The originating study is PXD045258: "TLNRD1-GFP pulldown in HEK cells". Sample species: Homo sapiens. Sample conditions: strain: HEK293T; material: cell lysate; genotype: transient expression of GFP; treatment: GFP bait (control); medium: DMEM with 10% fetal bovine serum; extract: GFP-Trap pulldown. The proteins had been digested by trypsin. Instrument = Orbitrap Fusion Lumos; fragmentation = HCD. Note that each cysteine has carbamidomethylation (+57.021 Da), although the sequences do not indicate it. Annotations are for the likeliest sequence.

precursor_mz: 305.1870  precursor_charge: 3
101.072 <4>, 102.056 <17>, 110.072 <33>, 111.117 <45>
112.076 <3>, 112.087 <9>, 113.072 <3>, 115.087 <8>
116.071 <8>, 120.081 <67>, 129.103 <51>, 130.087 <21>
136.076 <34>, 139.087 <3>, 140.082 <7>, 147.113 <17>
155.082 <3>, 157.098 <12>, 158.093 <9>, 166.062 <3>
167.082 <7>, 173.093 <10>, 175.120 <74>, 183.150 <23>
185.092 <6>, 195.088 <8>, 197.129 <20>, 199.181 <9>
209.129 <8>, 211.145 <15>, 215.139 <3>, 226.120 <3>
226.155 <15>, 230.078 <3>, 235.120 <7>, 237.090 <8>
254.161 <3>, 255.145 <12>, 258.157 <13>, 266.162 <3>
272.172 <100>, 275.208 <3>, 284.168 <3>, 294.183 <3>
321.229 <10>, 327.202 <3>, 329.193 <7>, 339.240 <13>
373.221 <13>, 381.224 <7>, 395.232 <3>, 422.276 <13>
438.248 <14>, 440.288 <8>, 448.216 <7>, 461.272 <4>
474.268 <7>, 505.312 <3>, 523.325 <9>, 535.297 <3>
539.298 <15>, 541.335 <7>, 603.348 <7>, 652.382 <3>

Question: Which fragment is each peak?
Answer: 272.172: y2, 175.120: y1, 226.155: b2, 422.276: b4-H2O, 339.240: b3, 373.221: y3, 255.145: y2-NH3, 321.229: b3-H2O, 112.087: Imm-R-NH3, 523.325: b5-H2O, 158.093: y1-NH3, 440.288: b4, 209.129: b2-NH3, 474.268: y4, 541.335: b5, 254.161: y2-H2O

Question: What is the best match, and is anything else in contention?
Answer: KPLTTTPR (prob. 99%)

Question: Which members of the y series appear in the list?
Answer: y1, y2, y3 and y4.

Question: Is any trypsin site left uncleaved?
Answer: Count: 0.

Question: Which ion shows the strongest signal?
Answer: That peak, m/z 272.172, is y2: the last 2 residues (PR), charge 1+.

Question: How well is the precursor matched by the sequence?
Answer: Against the calculated m/z of 305.1870, the error is -0.1 ppm.